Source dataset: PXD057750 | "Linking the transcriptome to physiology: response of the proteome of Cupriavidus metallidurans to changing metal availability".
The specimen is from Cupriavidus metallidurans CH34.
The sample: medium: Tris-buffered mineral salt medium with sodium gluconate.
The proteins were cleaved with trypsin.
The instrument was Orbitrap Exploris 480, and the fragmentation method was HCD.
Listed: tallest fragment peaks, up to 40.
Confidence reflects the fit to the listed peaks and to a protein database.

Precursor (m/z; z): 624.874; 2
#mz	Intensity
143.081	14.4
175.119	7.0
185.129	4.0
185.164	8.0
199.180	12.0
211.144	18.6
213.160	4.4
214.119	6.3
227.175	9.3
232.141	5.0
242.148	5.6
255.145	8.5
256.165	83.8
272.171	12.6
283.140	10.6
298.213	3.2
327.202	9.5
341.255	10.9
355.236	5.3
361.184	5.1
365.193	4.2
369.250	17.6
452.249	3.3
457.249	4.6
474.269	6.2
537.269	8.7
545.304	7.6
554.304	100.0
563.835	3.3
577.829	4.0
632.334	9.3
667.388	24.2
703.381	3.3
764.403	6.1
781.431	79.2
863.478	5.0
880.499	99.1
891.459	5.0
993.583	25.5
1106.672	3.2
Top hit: AALIVNLPGQPR
Match confidence: 0.99
Chemical formula: C56H97N17O15 | Cleavages seen: 9 of 11 | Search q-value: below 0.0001 | Protein: Molybdopterin adenylyltransferase (mogA, Q1LK77) | Organism: Cupriavidus metallidurans | Residues the ladder does not order: G9-Q10
Assigned peaks: 143.08: b(2) | 175.12: y(1) | 185.13: AL internal | 185.16: IV-CO internal | 199.18: LI-CO internal | 211.14: LP internal | 213.16: IV internal | 214.12: VN internal | 227.18: LI internal | 255.15: y(2)-NH3 | 256.17: b(3) | 272.17: y(2) | 283.14: PGQ internal | 298.21: ALI internal | 327.20: IVN internal | 341.26: a(4) | 369.25: b(4) | 457.25: y(4) | 554.30: y(5) | 667.39: y(6) | 764.40: y(7)-NH3 | 781.43: y(7) | 863.48: y(8)-NH3 | 880.50: y(8) | 993.58: y(9) | 1106.67: y(10)
Probable co-eluting peptide: RIEIGKENTIIIDGAGDASAIEGR (4+, m/z 625.34): 232.14: y(2) | 361.18: y(3) | 474.27: y(4) | 545.30: y(5) | 632.33: y(6)